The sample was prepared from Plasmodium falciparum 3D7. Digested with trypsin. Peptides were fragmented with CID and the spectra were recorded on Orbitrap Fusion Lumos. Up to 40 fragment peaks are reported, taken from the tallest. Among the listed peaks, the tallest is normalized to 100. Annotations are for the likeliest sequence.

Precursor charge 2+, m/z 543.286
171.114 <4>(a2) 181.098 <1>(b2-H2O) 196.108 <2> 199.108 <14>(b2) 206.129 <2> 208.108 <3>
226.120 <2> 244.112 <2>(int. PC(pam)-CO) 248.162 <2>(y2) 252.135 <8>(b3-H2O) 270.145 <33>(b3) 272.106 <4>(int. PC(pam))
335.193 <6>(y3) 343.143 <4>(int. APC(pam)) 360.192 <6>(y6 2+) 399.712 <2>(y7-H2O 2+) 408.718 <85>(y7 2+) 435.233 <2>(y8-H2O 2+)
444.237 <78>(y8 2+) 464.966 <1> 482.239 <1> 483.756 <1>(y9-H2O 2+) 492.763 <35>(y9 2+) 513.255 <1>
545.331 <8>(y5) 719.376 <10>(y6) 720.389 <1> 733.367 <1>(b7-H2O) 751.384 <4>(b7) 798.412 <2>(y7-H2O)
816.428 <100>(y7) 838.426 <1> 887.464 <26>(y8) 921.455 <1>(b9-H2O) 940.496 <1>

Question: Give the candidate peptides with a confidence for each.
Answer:
* TPAPC(pam)PLSTK (probable, 90%)

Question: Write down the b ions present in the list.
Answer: b2, b3 and b7.

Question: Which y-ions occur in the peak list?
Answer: y2, y3, y5, y6, y7, y8 and y9.

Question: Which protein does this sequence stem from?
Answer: 60S ribosomal protein L7a (PF3D7_1424400, Q8ILL2), residues 15 to 24.